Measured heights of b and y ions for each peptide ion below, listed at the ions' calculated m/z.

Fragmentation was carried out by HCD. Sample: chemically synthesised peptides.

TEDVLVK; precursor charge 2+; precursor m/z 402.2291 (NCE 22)
147.1128=0.11 (y1)
231.0975=0.36 (b2)
246.1812=0.09 (y2)
346.1245=0.06 (b3)
351.7053=0.01 (y6^2+)
359.2653=0.07 (y3)
445.1929=0.03 (b4)
458.3337=0.08 (y4)
558.2770=0.04 (b5)
573.3607=1.00 (y5)
657.3454=0.02 (b6)
702.4033=0.34 (y6)

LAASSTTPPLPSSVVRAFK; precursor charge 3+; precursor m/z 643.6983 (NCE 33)
147.1128=0.07 (y1)
185.1284=0.32 (b2)
256.1656=0.07 (b3)
343.1976=0.03 (b4)
495.7902=0.13 (y9^2+)
521.3195=0.02 (y4)
600.8586=0.05 (y11^2+)
632.3250=0.01 (b7)
649.3850=1.00 (y12^2+)
699.9088=0.08 (y13^2+)
750.4327=0.02 (y14^2+)
793.9487=0.04 (y15^2+)
806.4883=0.02 (y7)
837.4647=0.06 (y16^2+)
872.9832=0.06 (y17^2+)
893.5203=0.03 (y8)
908.5018=0.03 (y18^2+)
990.5731=0.27 (y9)
1103.6571=0.02 (y10)
1200.7100=0.09 (y11)
1297.7627=0.15 (y12)

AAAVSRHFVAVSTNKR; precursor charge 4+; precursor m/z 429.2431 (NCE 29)
143.0815=0.55 (b2)
175.1190=0.14 (y1)
209.1321=0.02 (y3^2+)
214.1186=0.14 (b3)
259.6559=0.05 (y4^2+)
303.1719=0.15 (y5^2+)
303.2139=0.07 (y2)
313.1870=0.01 (b4)
313.8435=0.01 (b9^3+)
341.1978=0.01 (y9^3+)
347.1932=0.04 (b7^2+)
352.7061=0.15 (y6^2+)
386.8841=0.01 (y10^3+)
388.2247=0.20 (y7^2+)
417.2568=0.14 (y3)
437.7589=0.11 (y8^2+)
438.9178=0.01 (y11^3+)
467.9285=0.24 (y12^3+)
470.2616=0.32 (b9^2+)
500.9513=0.38 (y13^3+)
505.7802=0.16 (b10^2+)
511.2931=0.07 (y9^2+)
518.3045=0.22 (y4)
524.6304=1.00 (y14^3+)
548.3094=0.42 (y15^3+)
555.3143=0.03 (b11^2+)
556.3202=0.03 (b6)
579.8226=0.02 (y10^2+)
598.8304=0.01 (b12^2+)
605.3365=0.80 (y5)
657.8731=0.01 (y11^2+)
693.3791=0.06 (b7)
701.3891=0.23 (y12^2+)
704.4050=0.35 (y6)
750.9233=0.09 (y13^2+)
770.4232=0.01 (b15^2+)
775.4421=0.58 (y7)
786.4419=0.02 (y14^2+)
874.5105=0.09 (y8)
939.5159=0.02 (b9)
1021.5789=0.01 (y9)
1158.6378=0.01 (y10)

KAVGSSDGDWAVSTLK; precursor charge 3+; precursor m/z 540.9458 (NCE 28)
147.1128=0.20 (y1)
200.1394=0.06 (b2)
260.1969=0.07 (y2)
299.2078=0.14 (b3)
361.2445=0.07 (y3)
402.7343=0.16 (y7^2+)
409.1880=0.05 (b9^2+)
443.2613=0.09 (b5)
448.2766=0.49 (y4)
502.2276=0.11 (b10^2+)
530.2933=0.07 (b6)
537.7462=0.10 (b11^2+)
547.3450=0.96 (y5)
587.2804=0.07 (b12^2+)
618.3821=1.00 (y6)
645.3203=0.20 (b7)
702.3417=0.21 (b8)
711.3490=0.07 (y14^2+)
804.4614=0.25 (y7)
817.3687=0.77 (b9)
1003.4479=0.10 (b10)
1074.4851=0.10 (b11)

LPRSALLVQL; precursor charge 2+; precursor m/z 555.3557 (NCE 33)
132.1019=0.05 (y1)
260.1605=0.14 (y2)
319.7029=0.03 (b6^2+)
359.2289=0.02 (y3)
367.2452=0.02 (b3)
376.2449=0.04 (b7^2+)
425.7791=0.02 (b8^2+)
489.8084=0.01 (b9^2+)
525.3143=0.05 (b5)
638.3984=0.39 (b6)
751.4825=1.00 (b7)
850.5509=0.73 (b8)
899.5673=0.01 (y8)
978.6095=0.09 (b9)
996.6201=0.01 (y9)

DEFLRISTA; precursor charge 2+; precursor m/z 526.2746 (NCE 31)
191.1026=0.19 (y2)
245.0768=0.51 (b2)
278.1347=0.05 (y3)
392.1452=0.06 (b3)
547.3198=0.21 (y5)
660.4039=0.49 (y6)
661.3304=0.15 (b5)
774.4145=0.09 (b6)
807.4723=1.00 (y7)
861.4465=0.16 (b7)